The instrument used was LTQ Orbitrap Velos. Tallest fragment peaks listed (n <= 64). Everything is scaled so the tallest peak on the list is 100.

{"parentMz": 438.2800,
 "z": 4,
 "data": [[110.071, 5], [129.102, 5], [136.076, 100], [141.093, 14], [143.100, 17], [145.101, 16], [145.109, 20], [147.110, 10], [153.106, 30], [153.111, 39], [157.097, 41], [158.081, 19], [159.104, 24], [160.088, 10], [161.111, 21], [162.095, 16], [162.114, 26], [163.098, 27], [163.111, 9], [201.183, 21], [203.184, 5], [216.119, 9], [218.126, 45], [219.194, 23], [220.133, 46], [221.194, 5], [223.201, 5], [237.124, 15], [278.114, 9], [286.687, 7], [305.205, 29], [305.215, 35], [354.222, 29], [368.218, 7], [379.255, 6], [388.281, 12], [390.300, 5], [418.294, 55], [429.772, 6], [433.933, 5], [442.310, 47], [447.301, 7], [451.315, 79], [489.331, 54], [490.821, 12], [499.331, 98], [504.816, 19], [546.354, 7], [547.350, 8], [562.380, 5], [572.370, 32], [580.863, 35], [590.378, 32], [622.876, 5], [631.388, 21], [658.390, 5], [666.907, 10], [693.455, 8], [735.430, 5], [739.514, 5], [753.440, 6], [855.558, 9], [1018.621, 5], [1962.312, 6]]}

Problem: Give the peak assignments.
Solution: 451.315: y1, 442.310: y2(2+), 499.331: y3(2+), 580.863: y4(2+), 631.388: y5(2+), 666.907: y6(2+), 418.294: b1, 489.331: b2, 590.378: b3, 753.440: b4, 490.821: y3-NH3(2+), 622.876: y5-NH3(2+), 658.390: y6-NH3(2+), 572.370: b3-H2O, 735.430: b4-H2O, 390.300: a1, 562.380: a3, 278.114: internal-YN, 547.350: internal-NK[iTRAQ8plex], 136.076: imm Y, 305.215: tag ion

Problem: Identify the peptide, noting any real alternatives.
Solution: [iTRAQ8plex]-LATYNK[iTRAQ8plex]K[iTRAQ8plex]
Assignment confidence: 99%

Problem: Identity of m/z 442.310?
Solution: mz=442.310; ion=y2(2+); description=the last 2 residues (KK), charge 2+

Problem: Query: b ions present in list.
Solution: b1, b2, b3 and b4.

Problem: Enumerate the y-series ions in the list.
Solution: y1, y2, y3, y4, y5 and y6.